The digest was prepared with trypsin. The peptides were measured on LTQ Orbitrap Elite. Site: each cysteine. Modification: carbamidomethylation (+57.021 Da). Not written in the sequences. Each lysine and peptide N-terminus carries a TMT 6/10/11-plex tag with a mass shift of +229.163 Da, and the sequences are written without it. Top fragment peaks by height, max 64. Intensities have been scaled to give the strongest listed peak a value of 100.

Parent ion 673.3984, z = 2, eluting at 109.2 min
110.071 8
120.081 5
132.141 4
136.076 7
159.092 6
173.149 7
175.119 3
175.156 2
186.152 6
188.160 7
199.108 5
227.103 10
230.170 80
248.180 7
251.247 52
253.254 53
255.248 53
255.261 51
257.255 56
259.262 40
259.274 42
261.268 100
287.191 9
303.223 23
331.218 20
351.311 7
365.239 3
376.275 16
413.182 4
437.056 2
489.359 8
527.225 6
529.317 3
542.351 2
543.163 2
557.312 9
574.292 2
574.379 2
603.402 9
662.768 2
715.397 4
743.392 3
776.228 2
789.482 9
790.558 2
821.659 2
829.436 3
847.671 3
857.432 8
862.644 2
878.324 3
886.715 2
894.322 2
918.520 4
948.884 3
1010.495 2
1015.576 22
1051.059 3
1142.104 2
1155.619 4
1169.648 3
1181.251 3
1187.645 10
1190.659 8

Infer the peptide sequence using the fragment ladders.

At charge 2+, a precursor m/z of 673.3984 gives a neutral mass of 1344.782 Da.

y series | from C-terminus | start H2O + H+ (19.018):
y1 376.275: +357.257 = K(+229.16)
y2 489.359: +113.084 = L/I
y3 603.402: +114.043 = N
y4 789.482: +186.080 = W
y5 918.520: +129.038 = E
y6 1015.576: +97.056 = P
Whole peptide (MH+) minus the last y ion: 330.21 = T with the terminal +229.16

From the N-terminus, the b series, with one proton (1.007) as its origin:
b1 331.218: +330.211 = T with the terminal +229.16
b3 557.312: +226.094 = a gap that fits E + P (order open)
b4 743.392: +186.080 = W
b5 857.432: +114.040 = N
Gap between the last b ion and the whole peptide (MH+, less water): 470.35 = a gap that fits K(+229.16) + L/I (order open)

TPEWNLK matches; calculated mass 1344.781 Da. The mass differences alone cannot distinguish L from I.

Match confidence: 99%
Labelled peaks: 230.170 [whole tag]; 303.223 [a1]; 1015.576 [y6]; 331.218 [b1]; 376.275 [y1]; 789.482 [y4]; 603.402 [y3]; 557.312 [b3]; 857.432 [b5]; 489.359 [y2]; 159.092 [immonium W]; 918.520 [y5]; 715.397 [a4]; 529.317 [a3]; 743.392 [b4]; 829.436 [a5]